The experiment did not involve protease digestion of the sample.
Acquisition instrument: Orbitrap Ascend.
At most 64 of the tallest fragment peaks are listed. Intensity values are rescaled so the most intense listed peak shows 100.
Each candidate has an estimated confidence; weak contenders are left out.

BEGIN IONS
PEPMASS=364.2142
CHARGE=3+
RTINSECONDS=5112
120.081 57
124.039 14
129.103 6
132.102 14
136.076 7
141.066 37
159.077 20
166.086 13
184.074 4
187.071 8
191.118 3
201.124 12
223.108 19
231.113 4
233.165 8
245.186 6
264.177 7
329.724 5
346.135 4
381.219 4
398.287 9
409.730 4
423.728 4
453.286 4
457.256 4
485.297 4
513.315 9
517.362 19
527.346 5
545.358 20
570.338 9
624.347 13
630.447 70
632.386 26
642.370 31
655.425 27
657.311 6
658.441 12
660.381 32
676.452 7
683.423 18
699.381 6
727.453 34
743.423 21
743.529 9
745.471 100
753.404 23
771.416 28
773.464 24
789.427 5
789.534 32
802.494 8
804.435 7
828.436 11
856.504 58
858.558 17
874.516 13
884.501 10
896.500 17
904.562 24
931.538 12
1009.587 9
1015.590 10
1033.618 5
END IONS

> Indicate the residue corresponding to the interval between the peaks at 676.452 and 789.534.
The interval measures 113.082 and matches leucine or isoleucine (L/I), residue mass 113.084.

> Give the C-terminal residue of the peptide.
Leucine or isoleucine [L/I].

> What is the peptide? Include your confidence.
GEDLRKFIL
Confidence: 99%

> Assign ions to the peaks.
120.081 immonium F; 132.102 y1; 159.077 a2; 187.071 b2; 245.186 y2; 423.728 b7 2+; 676.452 y5; 699.381 b6; 789.534 y6; 828.436 b7-H2O; 904.562 y7; 1015.590 y8-H2O

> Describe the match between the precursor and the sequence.
The theoretical m/z is 364.2134, which gives an error of +2.3 ppm.

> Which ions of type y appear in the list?
y1, y2, y5, y6 and y7.

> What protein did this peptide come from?
Headcase protein homolog (HECA, Q9UBI9), residues 377 to 385.

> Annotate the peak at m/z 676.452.
The peak at m/z 676.452 comes from y5, that is, the last 5 residues (RKFIL), charge 1+.